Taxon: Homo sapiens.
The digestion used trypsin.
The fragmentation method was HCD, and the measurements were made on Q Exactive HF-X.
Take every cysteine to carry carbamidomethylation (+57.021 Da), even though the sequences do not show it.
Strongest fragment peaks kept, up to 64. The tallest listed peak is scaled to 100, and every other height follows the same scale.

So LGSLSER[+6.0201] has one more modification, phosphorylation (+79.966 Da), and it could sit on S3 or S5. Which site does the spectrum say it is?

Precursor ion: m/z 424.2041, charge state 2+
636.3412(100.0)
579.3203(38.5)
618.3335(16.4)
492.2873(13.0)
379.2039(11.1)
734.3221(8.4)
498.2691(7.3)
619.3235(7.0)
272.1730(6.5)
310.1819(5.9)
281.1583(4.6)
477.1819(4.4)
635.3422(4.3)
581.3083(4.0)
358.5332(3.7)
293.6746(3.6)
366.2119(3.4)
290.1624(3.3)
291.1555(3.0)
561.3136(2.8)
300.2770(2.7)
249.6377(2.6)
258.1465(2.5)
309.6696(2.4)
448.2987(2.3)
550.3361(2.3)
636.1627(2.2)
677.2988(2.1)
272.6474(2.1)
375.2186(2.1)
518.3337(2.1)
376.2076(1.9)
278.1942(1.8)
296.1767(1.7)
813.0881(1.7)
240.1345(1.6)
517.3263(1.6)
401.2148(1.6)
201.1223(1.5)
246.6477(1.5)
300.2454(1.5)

When tested against b3 at 258.1465 and y3 at 477.1819, the placement at S5 holds and the placement at S3 does not. The site turns out to be S5: LGSLS[+79.9663]ER[+6.0201].

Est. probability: 0.99
Identified fragments:
- 636.3412: y6-H3PO4
- 579.3203: y5-H3PO4
- 492.2873: y4-H3PO4
- 379.2039: y3-H3PO4
- 734.3221: y6
- 310.1819: y2
- 477.1819: y3
- 290.1624: y5-H3PO4 2+
- 258.1465: b3
- 677.2988: y5
- 375.2186: p-H3PO4 2+
- 240.1345: b3-H2O
- 201.1223: internal-SL
- 246.6477: y4-H3PO4 2+